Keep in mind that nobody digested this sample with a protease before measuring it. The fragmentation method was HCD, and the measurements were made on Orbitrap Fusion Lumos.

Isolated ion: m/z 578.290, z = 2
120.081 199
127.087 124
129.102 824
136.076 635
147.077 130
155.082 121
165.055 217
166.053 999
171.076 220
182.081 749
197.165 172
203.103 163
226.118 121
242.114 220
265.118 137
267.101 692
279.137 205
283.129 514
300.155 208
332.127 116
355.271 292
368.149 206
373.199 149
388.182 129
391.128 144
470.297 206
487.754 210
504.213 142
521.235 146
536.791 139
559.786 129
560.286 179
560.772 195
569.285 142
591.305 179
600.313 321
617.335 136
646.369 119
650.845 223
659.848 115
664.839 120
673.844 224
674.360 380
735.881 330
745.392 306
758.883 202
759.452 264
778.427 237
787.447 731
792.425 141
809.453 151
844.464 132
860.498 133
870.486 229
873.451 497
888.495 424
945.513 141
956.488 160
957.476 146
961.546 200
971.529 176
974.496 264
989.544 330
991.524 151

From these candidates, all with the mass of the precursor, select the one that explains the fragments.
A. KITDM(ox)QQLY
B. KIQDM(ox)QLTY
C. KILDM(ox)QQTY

Answer: C
Series b and y, matched ions: 3 for A, 5 for B and 10 for C.

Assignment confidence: very strong
Ion assignments: {"182.081": "y1", "136.076": "imm. Y", "283.129": "y2", "873.451": "b7", "745.392": "b6", "355.271": "b3", "974.496": "b8", "487.754": "b8++", "470.297": "b4", "956.488": "b8-H2O", "809.453": "b7-CH4SO", "373.199": "b6++", "521.235": "y4-H2O", "957.476": "b8-NH3", "391.128": "internal DM(ox)Q", "504.213": "internal LDM(ox)Q", "569.285": "precursor-H2O++", "265.118": "y2-H2O", "617.335": "b5"}
Likely interfering peptide: YPSRAVITTM(ox), 2+, precursor 577.80. Ions: y1 166.053, y2 267.101, y3 368.149, b6 674.360, b7 787.447, b8 888.495, b9 989.544, y9 991.524